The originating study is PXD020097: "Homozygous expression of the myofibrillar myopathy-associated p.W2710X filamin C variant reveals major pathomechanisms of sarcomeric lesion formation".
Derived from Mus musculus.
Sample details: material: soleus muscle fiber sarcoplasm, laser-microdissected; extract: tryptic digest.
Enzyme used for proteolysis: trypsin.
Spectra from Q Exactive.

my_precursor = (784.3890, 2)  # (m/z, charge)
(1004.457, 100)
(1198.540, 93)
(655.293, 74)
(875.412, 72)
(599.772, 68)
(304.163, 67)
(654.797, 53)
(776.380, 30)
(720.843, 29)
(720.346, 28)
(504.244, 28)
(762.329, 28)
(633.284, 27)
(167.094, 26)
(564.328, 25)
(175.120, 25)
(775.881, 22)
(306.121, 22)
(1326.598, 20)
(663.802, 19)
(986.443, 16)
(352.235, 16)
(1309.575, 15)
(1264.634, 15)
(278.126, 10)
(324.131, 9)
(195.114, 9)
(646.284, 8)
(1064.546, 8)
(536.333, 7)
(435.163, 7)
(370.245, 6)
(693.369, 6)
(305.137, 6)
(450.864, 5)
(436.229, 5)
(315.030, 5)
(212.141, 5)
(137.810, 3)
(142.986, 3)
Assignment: KIQH(cam)ELEEAEER
Probability correct: 45%
Other candidates: KLQH(cam)ELEEAEER [45%]
The I/L forms fit the peaks equally well.
Observed mass: 1566.763 Da
Explained peaks (best match):
m/z 175.120: y1
m/z 304.163: y2
m/z 504.244: y4
m/z 633.284: y5
m/z 762.329: y6
m/z 875.412: y7
m/z 1004.457: y8
m/z 1198.540: y9
m/z 599.772: y9++
m/z 1326.598: y10
m/z 663.802: y10++
m/z 720.346: y11++
m/z 370.245: b3
m/z 564.328: b4
m/z 693.369: b5
m/z 1064.546: b8
m/z 986.443: y8-H2O
m/z 1309.575: y10-NH3
m/z 654.797: y10-H2O++
m/z 655.293: y10-NH3++
m/z 352.235: b3-H2O
m/z 536.333: a4
m/z 775.881: p-NH3++
m/z 306.121: int. H(cam)E-H2O
m/z 324.131: int. H(cam)E
m/z 436.229: int. IQH(cam)
m/z 720.843: y11++ isotope
m/z 776.380: p-NH3++ isotope